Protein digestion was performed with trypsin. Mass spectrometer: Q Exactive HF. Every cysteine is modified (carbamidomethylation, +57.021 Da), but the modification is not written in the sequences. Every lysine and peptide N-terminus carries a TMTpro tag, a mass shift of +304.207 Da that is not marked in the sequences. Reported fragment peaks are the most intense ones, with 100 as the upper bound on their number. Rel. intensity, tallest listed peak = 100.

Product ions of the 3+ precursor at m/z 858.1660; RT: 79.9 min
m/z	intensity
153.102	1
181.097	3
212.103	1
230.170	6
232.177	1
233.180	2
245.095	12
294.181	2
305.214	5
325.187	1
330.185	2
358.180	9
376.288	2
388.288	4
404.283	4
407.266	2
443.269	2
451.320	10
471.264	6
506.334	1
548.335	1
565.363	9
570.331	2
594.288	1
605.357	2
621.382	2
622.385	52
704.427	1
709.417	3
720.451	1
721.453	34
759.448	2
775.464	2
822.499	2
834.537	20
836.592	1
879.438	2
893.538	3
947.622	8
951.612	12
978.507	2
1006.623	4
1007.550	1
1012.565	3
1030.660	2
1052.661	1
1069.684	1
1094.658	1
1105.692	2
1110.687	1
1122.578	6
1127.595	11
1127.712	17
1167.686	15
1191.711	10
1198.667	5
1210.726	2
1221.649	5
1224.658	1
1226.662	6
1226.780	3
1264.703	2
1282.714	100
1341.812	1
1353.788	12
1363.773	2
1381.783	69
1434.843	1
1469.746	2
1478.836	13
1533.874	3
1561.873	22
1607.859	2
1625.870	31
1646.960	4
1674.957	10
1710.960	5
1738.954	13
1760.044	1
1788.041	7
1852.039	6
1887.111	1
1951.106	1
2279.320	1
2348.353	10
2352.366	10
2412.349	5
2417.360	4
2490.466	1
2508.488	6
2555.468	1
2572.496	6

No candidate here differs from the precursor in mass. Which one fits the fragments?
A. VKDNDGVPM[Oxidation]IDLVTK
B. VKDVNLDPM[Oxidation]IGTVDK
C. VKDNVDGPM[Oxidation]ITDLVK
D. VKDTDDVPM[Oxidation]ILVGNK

Select D (VKDTDDVPM[Oxidation]ILVGNK).

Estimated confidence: 0.99
Fragment ions: 245.10: int(PM[Oxidation]), 305.21: intact tag, 358.18: int(PM[Oxidation]I), 376.29: a1, 404.28: b1, 451.32: y1, 471.26: int(PM[Oxidation]IL), 548.34: y2-17, 565.36: y2, 570.33: int(PM[Oxidation]ILV), 605.36: y3-17, 622.39: y3, 704.43: y4-17, 721.45: y4, 834.54: y5, 836.59: b2, 947.62: y6, 951.61: b3, 1030.66: y7-64, 1052.66: b4, 1094.66: y7, 1127.71: y8-64, 1167.69: b5, 1191.71: y8, 1226.78: y9-64, 1264.70: b6-18, 1282.71: b6, 1341.81: y10-64, 1353.79: a7, 1363.77: b7-18, 1381.78: b7, 1478.84: b8, 1561.87: b9-64, 1607.86: b9-18, 1625.87: b9, 1674.96: b10-64, 1710.96: a10, 1738.95: b10, 1788.04: b11-64, 1852.04: b11, 1887.11: b12-64, 1951.11: b12, 2572.50: precursor